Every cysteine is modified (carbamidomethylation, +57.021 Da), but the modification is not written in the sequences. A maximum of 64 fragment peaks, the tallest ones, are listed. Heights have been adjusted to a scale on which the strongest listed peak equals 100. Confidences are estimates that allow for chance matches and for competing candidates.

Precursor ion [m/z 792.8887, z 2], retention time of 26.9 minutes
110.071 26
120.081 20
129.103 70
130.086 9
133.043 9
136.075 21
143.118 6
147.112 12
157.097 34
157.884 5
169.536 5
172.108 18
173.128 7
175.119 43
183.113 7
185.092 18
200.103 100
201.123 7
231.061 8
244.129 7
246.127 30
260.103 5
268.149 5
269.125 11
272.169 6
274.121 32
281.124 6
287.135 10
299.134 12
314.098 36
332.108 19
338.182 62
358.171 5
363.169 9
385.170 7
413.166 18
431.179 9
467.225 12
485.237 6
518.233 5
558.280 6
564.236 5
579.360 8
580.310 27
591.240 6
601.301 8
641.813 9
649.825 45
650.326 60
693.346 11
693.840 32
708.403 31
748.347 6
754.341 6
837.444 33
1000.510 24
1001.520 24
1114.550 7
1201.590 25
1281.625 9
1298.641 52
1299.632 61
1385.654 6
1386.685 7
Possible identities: {"(+43.01)-GVSPSNYEKLEYR": "99%"}
Modified residues: carbamylation on the N-terminus | Theoretical neutral mass: 1583.7580 Da | Mass error: +3.1 ppm | Share of listed intensity explained: 57%
Fragment annotation:
| m/z | ion |
|---|---|
| 200.10 | b(2) |
| 338.18 | y(2) |
| 650.33 | y(10)++ 13C |
| 1298.64 | y(10) |
| 649.83 | y(10)++ |
| 175.12 | y(1) |
| 157.10 | internal SP-CO |
| 837.44 | y(6) |
| 708.40 | y(5) |
| 580.31 | y(4) |
| 1201.59 | y(9) |
| 1001.52 | y(7) 13C |
| 1000.51 | y(7) |
| 136.08 | Y immonium |
| 185.09 | internal SP |
| 172.11 | a(2) |
| 299.13 | internal PSN |
| 467.23 | y(3) |
| 269.13 | b(3)-H2O |
| 693.35 | y(11)++ |
| 287.14 | b(3) |
| 1281.63 | y(10)-NH3 |
| 601.30 | y(9)++ |
| 1114.55 | y(8) |
| 1385.65 | y(11) |
| 281.12 | internal PSN-H2O |
| 591.24 | internal PSNYE |

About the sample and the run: Biological source: Homo sapiens. The sample: material: lung tissue; clinical group: lung squamous cell carcinoma tumor; method: label-free LC-MS/MS, Q Exactive, basic reversed-phase fractionation; fraction: bRPLC fraction 06. Proteins were digested with trypsin. Fragment ions were generated by HCD.